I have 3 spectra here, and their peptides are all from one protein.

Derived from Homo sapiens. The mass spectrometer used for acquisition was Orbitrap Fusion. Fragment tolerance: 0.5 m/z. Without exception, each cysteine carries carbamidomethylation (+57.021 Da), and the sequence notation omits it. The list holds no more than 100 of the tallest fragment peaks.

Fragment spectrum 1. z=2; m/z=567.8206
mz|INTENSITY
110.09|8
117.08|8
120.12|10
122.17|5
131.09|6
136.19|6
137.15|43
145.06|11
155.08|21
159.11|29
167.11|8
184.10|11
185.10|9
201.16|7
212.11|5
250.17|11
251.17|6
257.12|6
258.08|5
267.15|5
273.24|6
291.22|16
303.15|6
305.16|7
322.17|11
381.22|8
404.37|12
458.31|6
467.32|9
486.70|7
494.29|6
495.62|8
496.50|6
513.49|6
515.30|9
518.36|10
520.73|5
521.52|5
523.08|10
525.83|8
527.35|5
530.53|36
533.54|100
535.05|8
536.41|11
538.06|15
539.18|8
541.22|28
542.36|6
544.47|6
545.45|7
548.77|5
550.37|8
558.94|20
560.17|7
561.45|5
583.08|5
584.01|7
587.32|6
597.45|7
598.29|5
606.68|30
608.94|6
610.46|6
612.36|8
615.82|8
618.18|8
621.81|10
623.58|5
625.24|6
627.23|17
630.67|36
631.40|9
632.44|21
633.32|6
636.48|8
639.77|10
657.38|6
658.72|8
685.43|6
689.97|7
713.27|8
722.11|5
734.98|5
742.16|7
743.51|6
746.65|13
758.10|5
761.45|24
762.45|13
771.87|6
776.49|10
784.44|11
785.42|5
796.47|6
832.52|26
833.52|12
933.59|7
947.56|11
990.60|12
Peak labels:
155.08	y1
291.22	y2
404.37	y3
533.54	y4
632.44	y5
761.45	y6
381.22	y6^2
832.52	y7
933.59	y8
467.32	y8^2
990.60	y9
145.06	b2
303.15	b4
137.15	y1-18
273.24	y2-18
743.51	y6-18
530.53	y10-18^2
184.10	b3-18
713.27	b8-18
117.08	a2
558.94	prec-18^2
633.32	y5 isotope
762.45	y6 isotope
833.52	y7 isotope
Proposed peptide: GSGTAEVELK(+8.01)K(+8.01), 0.99

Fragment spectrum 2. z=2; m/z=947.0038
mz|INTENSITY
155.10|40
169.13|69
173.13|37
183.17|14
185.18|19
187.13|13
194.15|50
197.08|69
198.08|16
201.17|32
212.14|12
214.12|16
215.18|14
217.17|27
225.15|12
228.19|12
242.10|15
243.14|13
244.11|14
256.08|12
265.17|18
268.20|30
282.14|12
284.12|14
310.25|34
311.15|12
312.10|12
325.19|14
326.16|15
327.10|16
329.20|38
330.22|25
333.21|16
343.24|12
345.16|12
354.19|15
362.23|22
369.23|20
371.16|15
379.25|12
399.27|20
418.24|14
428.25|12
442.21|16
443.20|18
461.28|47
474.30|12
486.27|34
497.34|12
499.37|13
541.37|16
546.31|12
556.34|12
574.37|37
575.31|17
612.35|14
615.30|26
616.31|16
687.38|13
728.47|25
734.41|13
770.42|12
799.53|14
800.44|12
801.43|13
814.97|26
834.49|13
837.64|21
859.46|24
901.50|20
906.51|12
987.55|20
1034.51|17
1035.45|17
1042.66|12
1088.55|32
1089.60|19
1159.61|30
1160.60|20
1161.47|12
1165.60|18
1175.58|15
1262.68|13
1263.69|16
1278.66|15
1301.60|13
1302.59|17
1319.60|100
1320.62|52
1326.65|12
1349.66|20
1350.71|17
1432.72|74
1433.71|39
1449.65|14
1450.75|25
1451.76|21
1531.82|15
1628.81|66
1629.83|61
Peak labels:
155.10	y1
268.20	y2
399.27	y3
486.27	y4
615.30	y5
728.47	y6
859.46	y7
987.55	y8
1088.55	y9
1159.61	y10
1319.60	y11
1432.72	y12
1531.82	y13
1628.81	y14
814.97	y14^2
265.17	b3
362.23	b4
461.28	b5
574.37	b6
734.41	b7
906.51	b9
1034.51	b10
1165.60	b11
1278.66	b12
1301.60	y11-18
1302.59	y11-17
345.16	b4-17
443.20	b5-18
556.34	b6-18
546.31	a6
575.31	b6 isotope
1089.60	y9 isotope
1160.60	y10 isotope
1320.62	y11 isotope
1433.71	y12 isotope
1629.83	y14 isotope
Proposed peptide: AGK(+8.01)PVICATQMLESMIK(+8.01), 0.99

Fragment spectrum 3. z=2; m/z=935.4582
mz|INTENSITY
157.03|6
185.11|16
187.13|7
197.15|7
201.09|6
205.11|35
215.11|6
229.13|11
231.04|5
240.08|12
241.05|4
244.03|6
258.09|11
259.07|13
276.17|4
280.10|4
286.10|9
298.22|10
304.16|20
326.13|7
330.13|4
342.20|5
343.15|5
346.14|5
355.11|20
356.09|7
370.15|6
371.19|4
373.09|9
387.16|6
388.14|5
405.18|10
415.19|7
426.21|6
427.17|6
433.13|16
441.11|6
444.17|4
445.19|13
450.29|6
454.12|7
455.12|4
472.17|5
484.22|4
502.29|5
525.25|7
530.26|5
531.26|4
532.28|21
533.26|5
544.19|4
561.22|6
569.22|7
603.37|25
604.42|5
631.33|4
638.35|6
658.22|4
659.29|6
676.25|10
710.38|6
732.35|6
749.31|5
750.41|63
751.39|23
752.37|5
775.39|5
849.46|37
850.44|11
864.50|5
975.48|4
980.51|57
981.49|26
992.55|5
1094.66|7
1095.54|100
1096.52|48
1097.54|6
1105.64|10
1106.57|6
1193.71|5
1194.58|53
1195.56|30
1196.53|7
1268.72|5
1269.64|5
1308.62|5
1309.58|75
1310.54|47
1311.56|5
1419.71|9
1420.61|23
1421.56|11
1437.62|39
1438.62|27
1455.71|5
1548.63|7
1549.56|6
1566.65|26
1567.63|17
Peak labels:
185.11	y1
298.22	y2
445.19	y3
532.28	y4
603.37	y5
750.41	y6
849.46	y7
980.51	y8
1095.54	y9
1194.58	y10
1309.58	y11
1437.62	y12
1566.65	y13
205.11	b2
304.16	b3
433.13	b4
561.22	b5
676.25	b6
775.39	b7
280.10	y2-18
732.35	y6-18
1419.71	y12-18
1420.61	y12-17
1548.63	y13-18
187.13	b2-18
286.10	b3-18
415.19	b4-18
544.19	b5-17
658.22	b6-18
659.29	b6-17
276.17	a3
405.18	a4
604.42	y5 isotope
751.39	y6 isotope
850.44	y7 isotope
981.49	y8 isotope
1096.52	y9 isotope
1195.56	y10 isotope
1310.54	y11 isotope
1421.56	y12-17 isotope
1438.62	y12 isotope
1549.56	y13-18 isotope
1567.63	y13 isotope
Proposed peptide: FGVEQDVDMVFASFIR(+10.01), 0.99

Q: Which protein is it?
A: Pyruvate kinase PKM (PKM, P14618).

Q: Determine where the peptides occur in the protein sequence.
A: GSGTAEVELKK (126-136), FGVEQDVDMVFASFIR (231-246), AGKPVICATQMLESMIK (320-336).

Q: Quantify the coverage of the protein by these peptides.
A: Sequence coverage: 44/531 residues, 8%.